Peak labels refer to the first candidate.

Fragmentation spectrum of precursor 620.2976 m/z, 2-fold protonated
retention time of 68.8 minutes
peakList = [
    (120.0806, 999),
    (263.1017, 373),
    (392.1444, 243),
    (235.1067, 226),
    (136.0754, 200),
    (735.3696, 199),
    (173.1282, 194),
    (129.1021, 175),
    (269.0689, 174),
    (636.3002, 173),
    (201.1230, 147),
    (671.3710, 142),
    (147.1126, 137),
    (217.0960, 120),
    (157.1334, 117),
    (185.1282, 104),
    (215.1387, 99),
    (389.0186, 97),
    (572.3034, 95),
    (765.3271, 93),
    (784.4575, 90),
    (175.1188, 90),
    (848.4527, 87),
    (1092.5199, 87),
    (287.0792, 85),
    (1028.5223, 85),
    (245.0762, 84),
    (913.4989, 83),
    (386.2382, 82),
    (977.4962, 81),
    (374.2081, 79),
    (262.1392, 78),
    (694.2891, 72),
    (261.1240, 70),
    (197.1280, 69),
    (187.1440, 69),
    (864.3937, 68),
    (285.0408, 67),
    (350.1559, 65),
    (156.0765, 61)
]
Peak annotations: 147.1126 y1+ +K, 262.1392 y2+ +D, 636.3002 y5+ +NM(ox)L, 735.3696 y6+ +V, 848.4527 y7+ +I, 977.4962 y8+ +E, 1092.5199 y9+ +D, 263.1017 b2+ +FD, 392.1444 b3+ +E, 129.1021 y1-H2O+, 572.3034 y5-CH4SO+, 671.3710 y6-CH4SO+, 784.4575 y7-CH4SO+, 913.4989 y8-CH4SO+, 1028.5223 y9-CH4SO+, 235.1067 a2+, 245.0762 int DE, 261.1240 int M(ox)L, 120.0806 F immonium
Likeliest peptide: FDEIVNM(ox)LDK - 99%
Mods: oxidation on M7; Molecular formula: C54H86N12O19S; Calculated mass: 1238.5853 Da; Precursor error: -3.7 ppm; Share of listed intensity explained: 62%; Bonds covered: 7 of 9; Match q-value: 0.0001; Source protein: Ephrin type-A receptor 5 (EPHA5, P54756); Species: Homo sapiens; Order not shown by the fragments: N6-L8

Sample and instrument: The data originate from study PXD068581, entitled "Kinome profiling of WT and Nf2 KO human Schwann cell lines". Taxonomy: Homo sapiens. Conditions of this sample: strain: hTERT ipn02.3 2lambda Schwann cell line; material: cultured Schwann cells; genotype: NF2 knockout; clone: NF2 knockout clone 3; medium: DMEM with 10% fetal bovine serum; extract: multiplexed kinase inhibitor bead (MIB) enrichment. The digest was prepared with trypsin. Acquisition: HCD on Q Exactive HF.